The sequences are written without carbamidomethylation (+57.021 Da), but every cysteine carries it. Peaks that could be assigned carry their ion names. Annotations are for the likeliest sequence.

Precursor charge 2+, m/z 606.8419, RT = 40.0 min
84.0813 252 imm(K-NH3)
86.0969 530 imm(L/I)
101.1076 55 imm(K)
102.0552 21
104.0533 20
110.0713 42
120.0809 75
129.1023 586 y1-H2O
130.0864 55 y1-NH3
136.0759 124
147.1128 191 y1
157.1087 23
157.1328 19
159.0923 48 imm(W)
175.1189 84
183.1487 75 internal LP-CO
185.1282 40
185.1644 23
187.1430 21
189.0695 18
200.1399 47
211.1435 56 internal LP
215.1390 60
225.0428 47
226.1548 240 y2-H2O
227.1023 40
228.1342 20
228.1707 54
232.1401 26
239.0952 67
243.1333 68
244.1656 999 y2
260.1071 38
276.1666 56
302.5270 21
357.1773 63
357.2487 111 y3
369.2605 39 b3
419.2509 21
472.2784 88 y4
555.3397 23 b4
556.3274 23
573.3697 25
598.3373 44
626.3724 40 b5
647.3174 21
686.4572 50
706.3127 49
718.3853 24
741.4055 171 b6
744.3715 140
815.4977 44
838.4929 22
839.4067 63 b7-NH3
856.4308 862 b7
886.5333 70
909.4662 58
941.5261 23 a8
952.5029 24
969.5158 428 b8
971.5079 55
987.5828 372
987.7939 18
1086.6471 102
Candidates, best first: {"RIVWADDLPK": "99%"}
Modifications: none; Molecular formula: C56H89N15O15; Mass error: +2.5 ppm; Intensity explained: 68%; Cleavages seen: 7 of 9; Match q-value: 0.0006; Protein's organism: Frankia alni; Order not shown by the fragments: R1-V3

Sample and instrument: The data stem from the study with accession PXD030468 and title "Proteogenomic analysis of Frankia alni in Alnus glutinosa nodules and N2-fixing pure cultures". Sample from Frankia alni. Sample details: strain: ACN14a. The proteins were cleaved with trypsin. Instrument used: Q Exactive HF.